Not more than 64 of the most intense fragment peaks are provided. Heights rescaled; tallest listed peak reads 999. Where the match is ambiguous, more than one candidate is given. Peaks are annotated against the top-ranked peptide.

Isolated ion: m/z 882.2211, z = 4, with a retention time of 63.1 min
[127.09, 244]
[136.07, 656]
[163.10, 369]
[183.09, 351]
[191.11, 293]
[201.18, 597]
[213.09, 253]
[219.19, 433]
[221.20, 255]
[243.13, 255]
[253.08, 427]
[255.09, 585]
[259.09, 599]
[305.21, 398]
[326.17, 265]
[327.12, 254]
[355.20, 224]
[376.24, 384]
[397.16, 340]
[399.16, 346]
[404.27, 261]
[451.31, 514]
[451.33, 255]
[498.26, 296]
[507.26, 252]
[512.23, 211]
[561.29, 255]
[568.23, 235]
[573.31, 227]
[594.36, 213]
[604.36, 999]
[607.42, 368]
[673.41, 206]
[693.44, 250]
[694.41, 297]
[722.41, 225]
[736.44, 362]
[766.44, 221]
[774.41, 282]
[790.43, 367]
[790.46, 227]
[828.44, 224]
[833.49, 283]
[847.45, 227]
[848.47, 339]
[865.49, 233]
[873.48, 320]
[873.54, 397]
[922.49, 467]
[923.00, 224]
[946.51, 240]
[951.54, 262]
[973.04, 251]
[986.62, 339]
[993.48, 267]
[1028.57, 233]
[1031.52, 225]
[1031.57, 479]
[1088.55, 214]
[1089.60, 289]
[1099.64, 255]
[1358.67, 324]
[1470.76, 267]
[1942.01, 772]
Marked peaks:
y1 451.31
y3 607.42
y4 736.44
y15^2 922.49
y17^2 1028.57
b1 376.24
b3 604.36
b4 790.43
b5 847.45
b7 1031.52
b8 1088.55
b12 1470.76
Best candidate: (itraq8)-ALDWGPSGGPDLIVDDGGDATLLIHEGVK(itraq8)
How sure: good, 90%
PTMs: an iTRAQ 8-plex tag on the N-terminus and an iTRAQ 8-plex tag on K29
Molecular formula: C143[13C]14H249N39[15N]2O50
Calculated mass: 3524.8612 Da
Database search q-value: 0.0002
From protein: Adenosylhomocysteinase (Ahy_B03g061767, A0A444ZRU7)
Location: 124-152
Organism: Arachis hypogaea
Measured neutral mass: 3524.855 Da
Residues the ladder does not order: L2-D3, P6-S7, G9-L12, I13-V14, D15-H25, G27-V28

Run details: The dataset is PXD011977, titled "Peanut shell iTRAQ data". The origin of the sample is Arachis hypogaea. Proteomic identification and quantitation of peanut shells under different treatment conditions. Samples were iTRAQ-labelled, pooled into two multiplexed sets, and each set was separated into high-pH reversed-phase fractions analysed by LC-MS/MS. Sample conditions: run type: fraction series; material: shell; extract: high-pH reversed-phase peptide fraction; itraq channels: mixed treatment conditions. Enzymatic digestion was performed using trypsin. The experiment used TripleTOF 5600 as its mass spectrometer.